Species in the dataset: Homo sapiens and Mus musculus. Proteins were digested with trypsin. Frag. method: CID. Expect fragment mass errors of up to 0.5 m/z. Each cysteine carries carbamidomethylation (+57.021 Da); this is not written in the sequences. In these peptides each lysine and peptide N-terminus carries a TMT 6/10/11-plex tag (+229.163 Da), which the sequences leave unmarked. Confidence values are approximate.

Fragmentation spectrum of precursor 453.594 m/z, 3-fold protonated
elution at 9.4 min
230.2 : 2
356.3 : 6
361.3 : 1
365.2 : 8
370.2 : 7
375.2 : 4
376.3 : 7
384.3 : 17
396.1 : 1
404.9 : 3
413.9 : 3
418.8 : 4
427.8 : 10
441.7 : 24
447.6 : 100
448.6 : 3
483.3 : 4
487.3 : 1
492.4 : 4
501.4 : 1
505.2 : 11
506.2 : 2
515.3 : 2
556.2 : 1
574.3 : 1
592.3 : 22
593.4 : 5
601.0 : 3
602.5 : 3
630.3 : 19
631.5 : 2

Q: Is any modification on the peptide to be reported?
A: None to report.

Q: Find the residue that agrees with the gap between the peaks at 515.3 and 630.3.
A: The step is 115.0; aspartate (D) has residue mass 115.0 and matches it.

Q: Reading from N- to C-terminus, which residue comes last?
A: Lysine, K.

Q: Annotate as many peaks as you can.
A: 376.3 (y1 +K), 505.2 (y2 +E), 592.3 (y3 +S), 365.2 (y4^2 +H), 515.3 (b3 +TIA), 630.3 (b4 +D), 384.3 (b5^2 +H), 427.8 (b6^2 +S), 492.4 (b7^2 +E), 375.2 (b5-H2O^2), 483.3 (b7-H2O^2), 447.6 (p-H2O^3), 506.2 (y2+i), 593.4 (y3+i), 631.5 (b4+i)

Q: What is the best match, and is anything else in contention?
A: TIADHSEK [secure, 99%]

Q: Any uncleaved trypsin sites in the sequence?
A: None.

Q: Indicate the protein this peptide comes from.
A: Rho GTPase-activating protein 23 (ARHGAP23, Q9P227, Homo sapiens), residues 1041 to 1048 (not unique: other genes encoding it, 1).